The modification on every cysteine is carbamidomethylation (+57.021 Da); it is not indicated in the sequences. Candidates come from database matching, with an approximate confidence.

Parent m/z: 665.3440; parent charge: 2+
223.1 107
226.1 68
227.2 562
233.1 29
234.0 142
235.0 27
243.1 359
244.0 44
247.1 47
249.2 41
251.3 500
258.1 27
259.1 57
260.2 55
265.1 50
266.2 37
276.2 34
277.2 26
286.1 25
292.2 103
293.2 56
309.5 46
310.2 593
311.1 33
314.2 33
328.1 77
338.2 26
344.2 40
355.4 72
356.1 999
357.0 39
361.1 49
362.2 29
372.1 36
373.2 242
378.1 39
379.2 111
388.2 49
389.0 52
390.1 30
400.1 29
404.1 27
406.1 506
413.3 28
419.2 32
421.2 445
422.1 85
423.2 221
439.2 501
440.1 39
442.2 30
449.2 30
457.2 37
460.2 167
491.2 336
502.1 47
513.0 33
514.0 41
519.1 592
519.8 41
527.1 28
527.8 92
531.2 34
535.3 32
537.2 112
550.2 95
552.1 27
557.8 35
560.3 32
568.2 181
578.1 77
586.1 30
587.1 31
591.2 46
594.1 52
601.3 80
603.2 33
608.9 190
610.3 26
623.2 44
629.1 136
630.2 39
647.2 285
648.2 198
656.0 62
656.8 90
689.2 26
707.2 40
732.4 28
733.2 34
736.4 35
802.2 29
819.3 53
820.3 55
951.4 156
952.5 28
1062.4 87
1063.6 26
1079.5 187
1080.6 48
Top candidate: LHQSQLYSPEK [99%]
Modifications: none
Molecular formula: C59H92N16O19
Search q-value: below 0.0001
Precursor neutral mass: 1328.673 Da
Explained peaks:
a(2): 223.1
b(2)-H2O: 233.1
b(2)-NH3: 234.0
b(2): 251.3
y(2)-H2O: 258.1
y(2)-NH3: 259.1
y(2): 276.2
y(3)-NH3: 356.1
y(3)-NH3 M+1: 357.0
b(3)-H2O: 361.1
y(3): 373.2
b(3): 379.2
b(4)-NH3: 449.2
y(4): 460.2
b(9)²⁺: 527.8
y(10)²⁺: 608.9
y(5): 623.2
b(6)-H2O: 689.2
y(6): 736.4
y(8): 951.4
y(8) M+1: 952.5
y(9)-NH3: 1062.4
y(9)-NH3 M+1: 1063.6
y(9): 1079.5
y(9) M+1: 1080.6

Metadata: Organism of origin: Bacillus subtilis subsp. subtilis NCIB 3610 = ATCC 6051 = DSM 10. Experimental condition: strain: NCIB 3610; material: pellicle biofilm cells; time: 28 h. Digest: trypsin. Ion dissociation was performed by HCD. Low-resolution MS/MS; allow 0.5 m/z on fragment masses.